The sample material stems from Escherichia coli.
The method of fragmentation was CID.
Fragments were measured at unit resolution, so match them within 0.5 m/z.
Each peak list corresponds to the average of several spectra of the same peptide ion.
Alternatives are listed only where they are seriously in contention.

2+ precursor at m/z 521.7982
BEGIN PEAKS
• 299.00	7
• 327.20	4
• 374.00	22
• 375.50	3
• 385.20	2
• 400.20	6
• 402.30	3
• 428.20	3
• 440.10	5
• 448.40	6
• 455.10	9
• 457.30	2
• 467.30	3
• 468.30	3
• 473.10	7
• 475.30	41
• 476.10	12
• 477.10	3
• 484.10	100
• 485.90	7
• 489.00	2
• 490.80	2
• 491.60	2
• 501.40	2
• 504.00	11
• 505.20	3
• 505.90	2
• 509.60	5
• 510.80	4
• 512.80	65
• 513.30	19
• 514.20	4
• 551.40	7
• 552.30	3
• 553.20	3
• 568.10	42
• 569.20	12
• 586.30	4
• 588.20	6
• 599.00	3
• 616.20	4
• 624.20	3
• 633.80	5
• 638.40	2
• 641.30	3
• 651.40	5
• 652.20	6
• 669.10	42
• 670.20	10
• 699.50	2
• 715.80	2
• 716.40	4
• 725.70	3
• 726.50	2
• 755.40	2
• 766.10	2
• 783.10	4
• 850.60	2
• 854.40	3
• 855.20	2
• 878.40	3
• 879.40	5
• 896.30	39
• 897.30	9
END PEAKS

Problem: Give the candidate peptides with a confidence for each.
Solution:
  VINQLTGGLAG 99%

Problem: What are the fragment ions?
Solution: 374.00 y5 | 475.30 y6 | 588.20 y7 | 455.10 b4 | 568.10 b5 | 669.10 b6 | 896.30 b9 | 652.20 b6-NH3 | 878.40 b9-H2O | 879.40 b9-NH3 | 512.80 precursor-H2O^2 | 476.10 y6 13C | 569.20 b5 13C | 670.20 b6 13C | 897.30 b9 13C

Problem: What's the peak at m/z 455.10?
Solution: mz=455.10; ion=b4; description=the first 4 residues (VINQ), charge 1+

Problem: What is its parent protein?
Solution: Dihydrolipoyl dehydrogenase (lpdA, P0A9P0), residues 93 to 103.